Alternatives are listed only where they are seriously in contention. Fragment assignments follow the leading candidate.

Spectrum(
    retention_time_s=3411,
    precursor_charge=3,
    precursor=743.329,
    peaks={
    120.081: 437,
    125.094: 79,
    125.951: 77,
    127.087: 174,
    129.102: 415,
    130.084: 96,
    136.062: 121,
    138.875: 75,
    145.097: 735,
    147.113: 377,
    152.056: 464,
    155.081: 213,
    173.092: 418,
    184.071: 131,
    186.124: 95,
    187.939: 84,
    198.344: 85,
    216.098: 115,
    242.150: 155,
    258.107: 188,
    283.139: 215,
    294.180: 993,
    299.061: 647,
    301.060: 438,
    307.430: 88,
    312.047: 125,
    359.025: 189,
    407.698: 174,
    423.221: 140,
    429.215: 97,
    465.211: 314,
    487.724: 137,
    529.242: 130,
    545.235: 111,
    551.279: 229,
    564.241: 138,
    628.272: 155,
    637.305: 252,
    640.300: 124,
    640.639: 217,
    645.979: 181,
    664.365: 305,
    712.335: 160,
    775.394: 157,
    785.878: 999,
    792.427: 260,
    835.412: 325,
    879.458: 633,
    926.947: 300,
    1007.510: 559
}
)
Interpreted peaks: Imm-F (120.08), y1-H2O (129.10), y1-NH3 (130.08), y1 (147.11), y2 (294.18), y3 (423.22), internal-VFSM (465.21), y4 (551.28), y5 (664.37), y6-NH3 (775.39), y6 (792.43)
Peptide: ANSNVFSMFEQT(ph)QIQEFK, probability 80%
Neutral mass: 2226.965 Da

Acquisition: Sample source (organism): Homo sapiens. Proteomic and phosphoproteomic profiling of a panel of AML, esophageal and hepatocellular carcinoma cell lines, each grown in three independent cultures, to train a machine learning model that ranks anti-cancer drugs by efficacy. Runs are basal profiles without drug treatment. Conditions of this sample: material: cancer cell line. Proteins were cut into peptides with trypsin. Recorded on Q Exactive Plus.